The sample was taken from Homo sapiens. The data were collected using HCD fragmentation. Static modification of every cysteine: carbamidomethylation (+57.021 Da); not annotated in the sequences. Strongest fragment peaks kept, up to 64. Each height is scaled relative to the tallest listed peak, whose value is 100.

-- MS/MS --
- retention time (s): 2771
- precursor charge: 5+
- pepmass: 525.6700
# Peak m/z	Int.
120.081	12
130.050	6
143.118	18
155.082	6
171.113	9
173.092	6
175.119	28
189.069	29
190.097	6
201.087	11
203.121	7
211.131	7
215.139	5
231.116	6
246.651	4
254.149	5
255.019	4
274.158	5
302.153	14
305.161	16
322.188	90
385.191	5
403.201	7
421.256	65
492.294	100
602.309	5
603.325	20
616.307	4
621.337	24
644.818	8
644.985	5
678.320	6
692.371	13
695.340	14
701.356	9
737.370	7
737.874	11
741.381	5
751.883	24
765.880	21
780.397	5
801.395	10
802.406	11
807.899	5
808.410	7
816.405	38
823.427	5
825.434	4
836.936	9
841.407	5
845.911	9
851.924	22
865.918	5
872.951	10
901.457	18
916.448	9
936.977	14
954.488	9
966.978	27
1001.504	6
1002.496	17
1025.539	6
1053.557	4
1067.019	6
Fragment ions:
| m/z | ion |
|---|---|
| 120.08 | Imm-F |
| 143.12 | internal-GI-CO |
| 155.08 | internal-GP |
| 171.11 | internal-GI |
| 173.09 | internal-EA-CO |
| 175.12 | y1 |
| 189.07 | b2 |
| 201.09 | internal-EA |
| 211.13 | y3(2+) |
| 215.14 | internal-IT |
| 246.65 | y4(2+) |
| 274.16 | a3 |
| 302.15 | b3 |
| 305.16 | y2-NH3 |
| 322.19 | y2 |
| 385.19 | b4-H2O |
| 403.20 | b4 |
| 421.26 | y3 |
| 492.29 | y4 |
| 603.33 | y5-H2O |
| 621.34 | y5 |
| 644.99 | b18(3+) |
| 692.37 | y6 |
| 741.38 | y20(3+) |
| 823.43 | y14(2+) |
| 845.91 | b16(2+) |
| 966.98 | b18(2+) |
| 1002.50 | b19(2+) |
| 1067.02 | b20(2+) |
Best hit: MGITGPEGHVLSRPEELEAEAVFR
Conf.: 99%
Runners-up: n/a
Calculated mass: 2623.3064 Da
Explained intensity: 62%
Species: Homo sapiens